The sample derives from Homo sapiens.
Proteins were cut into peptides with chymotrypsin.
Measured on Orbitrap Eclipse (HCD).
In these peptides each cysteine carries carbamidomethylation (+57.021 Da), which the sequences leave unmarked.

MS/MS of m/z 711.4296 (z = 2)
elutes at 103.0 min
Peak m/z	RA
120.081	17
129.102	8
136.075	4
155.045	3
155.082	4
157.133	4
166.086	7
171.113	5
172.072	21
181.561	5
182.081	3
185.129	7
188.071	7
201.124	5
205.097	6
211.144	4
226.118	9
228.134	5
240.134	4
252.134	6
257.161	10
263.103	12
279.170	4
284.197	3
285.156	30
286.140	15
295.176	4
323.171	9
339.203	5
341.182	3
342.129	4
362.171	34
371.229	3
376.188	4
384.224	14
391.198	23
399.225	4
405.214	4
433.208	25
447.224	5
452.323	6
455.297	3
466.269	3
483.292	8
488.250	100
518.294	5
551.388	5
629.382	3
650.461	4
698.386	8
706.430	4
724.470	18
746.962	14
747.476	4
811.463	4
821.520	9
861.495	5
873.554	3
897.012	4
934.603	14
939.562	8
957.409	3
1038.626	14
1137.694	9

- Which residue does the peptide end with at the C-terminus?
  It is phenylalanine (F).

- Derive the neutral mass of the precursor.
  The expression (m/z − 1.00728) × 2 evaluates to 1420.845 Da.

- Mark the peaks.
  imm F = 120.081, b2-NH3 = 155.045, int PG = 155.082, y1 = 166.086, b2 = 172.072, int LP = 211.144, int PGA = 226.118, int NI = 228.134, int PPG = 252.134, a3 = 257.161, b3 = 285.156, int PPGA = 323.171, b4 = 384.224, y4 = 391.198, int KLPL = 452.323, a5 = 455.297, b5-NH3 = 466.269, b5 = 483.292, y5 = 488.250, y7 = 698.386, b7 = 724.470, y8 = 811.463, b8 = 821.520, b9 = 934.603, y9 = 939.562, y10 = 1038.626, y11 = 1137.694

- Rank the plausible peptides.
  GNIVVKLPLPPGAF
Confidence: very strong